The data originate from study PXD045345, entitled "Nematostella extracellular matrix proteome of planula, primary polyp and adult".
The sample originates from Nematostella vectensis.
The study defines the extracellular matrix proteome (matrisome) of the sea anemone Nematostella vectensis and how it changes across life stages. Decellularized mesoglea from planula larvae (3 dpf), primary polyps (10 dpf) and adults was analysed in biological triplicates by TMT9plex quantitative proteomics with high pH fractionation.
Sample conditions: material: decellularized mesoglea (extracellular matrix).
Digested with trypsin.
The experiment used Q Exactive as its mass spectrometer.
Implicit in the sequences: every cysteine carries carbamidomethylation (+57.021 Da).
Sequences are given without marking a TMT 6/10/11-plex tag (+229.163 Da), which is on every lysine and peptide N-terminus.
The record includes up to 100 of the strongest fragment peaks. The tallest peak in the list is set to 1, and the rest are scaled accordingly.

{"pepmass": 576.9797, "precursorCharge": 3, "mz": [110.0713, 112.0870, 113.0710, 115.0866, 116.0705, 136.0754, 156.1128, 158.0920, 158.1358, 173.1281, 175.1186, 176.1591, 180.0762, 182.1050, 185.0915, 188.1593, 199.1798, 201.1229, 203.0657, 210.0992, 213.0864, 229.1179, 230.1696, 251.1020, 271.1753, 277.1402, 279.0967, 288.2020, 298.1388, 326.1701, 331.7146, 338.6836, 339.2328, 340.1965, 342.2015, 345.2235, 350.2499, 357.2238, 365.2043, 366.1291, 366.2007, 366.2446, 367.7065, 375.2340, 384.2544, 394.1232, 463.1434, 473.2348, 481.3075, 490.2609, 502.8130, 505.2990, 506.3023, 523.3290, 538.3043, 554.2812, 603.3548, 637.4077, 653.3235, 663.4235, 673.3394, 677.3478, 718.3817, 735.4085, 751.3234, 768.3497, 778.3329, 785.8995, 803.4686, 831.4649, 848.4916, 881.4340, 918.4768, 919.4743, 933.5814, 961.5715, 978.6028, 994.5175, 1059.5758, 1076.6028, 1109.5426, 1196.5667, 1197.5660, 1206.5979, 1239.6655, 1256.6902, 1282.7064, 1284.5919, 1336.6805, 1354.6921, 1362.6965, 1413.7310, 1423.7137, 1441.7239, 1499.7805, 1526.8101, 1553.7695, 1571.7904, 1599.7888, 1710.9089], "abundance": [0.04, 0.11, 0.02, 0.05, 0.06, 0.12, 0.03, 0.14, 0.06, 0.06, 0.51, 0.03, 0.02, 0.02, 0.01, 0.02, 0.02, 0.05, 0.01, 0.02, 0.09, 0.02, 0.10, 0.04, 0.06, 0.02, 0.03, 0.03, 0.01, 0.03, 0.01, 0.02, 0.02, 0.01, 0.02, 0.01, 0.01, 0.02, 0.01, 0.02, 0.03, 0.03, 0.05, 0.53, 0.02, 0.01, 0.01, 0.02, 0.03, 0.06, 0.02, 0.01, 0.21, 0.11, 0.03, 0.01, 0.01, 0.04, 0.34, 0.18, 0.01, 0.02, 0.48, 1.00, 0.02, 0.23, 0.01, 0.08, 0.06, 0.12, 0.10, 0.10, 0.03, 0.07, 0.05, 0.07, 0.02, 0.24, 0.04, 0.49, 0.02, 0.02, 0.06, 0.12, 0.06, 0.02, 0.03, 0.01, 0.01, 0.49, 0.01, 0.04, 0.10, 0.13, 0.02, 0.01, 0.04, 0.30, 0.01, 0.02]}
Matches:
1. HRPDLIDYDSLR (prob. 99%)
PTMs: only the fixed ones
Precursor mass error: +0.9 ppm
Explained intensity: 79%
Backbone bonds with an ion: 11 of 11
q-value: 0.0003
From protein: Alpha actinin (NEMVEDRAFT_v1g206855, A7S4X0)
Residues: 182-193
Protein's organism: Nematostella vectensis
Measured neutral mass: 1727.917 Da
Residues the ladder does not order: none
Assignments: b4 (735.4085), y3 (375.2340), y1 (175.1186), b7 (1076.6028), b9 (1354.6921), b4-NH3 (718.3817), y5 (653.3235), y8 (994.5175), y6 (768.3497), b2-NH3 (506.3023), y1-NH3 (158.0920), b10 (1441.7239), y10 (1206.5979), b5-NH3 (831.4649), immonium Y (136.0754), b2 (523.3290), immonium R-NH3 (112.0870), y7 (881.4340), b10-H2O (1423.7137), whole tag (230.1696), b5 (848.4916), internal-PD (213.0864), b6 (961.5715), b8 (1239.6655), internal-SL-CO (173.1281), y2-NH3 (271.1753), y4 (490.2609), internal-SL (201.1229), a6 (933.5814), b7-NH3 (1059.5758), internal-DY-CO (251.1020), a10 (1413.7310), immonium H (110.0713), y2 (288.2020), internal-DY (279.0967), internal-PDL (326.1701), y6-NH3 (751.3234), y4-NH3 (473.2348), a1 (339.2328), y9 (1109.5426), internal-DLI (342.2015), y3-H2O (357.2238), internal-DL (229.1179), internal-YDS (366.1291), b9-H2O (1336.6805), b3-NH3 (603.3548), internal-PD-CO (185.0915), internal-DYD (394.1232), internal-PDLID (554.2812), y11 (1362.6965), internal-DS (203.0657), y11-NH3++ (673.3394)